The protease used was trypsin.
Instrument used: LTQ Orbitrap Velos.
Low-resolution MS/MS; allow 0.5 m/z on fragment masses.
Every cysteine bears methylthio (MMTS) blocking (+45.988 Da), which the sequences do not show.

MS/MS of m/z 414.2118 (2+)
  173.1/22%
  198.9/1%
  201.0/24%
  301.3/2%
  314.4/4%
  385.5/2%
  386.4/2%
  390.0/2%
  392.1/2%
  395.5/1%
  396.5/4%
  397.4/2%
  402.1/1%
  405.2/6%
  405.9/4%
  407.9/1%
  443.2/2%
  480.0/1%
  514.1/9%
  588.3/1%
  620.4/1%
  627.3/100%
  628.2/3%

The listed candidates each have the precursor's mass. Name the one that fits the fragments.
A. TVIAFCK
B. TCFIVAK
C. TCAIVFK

Final answer: A, TVIAFCK.

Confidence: 0.98
Fragment ions: 627.3: y(5) | 201.0: b(2) | 173.1: a(2) | 514.1: y(4) | 405.2: precursor-H2O^2+ | 628.2: y(5) iso1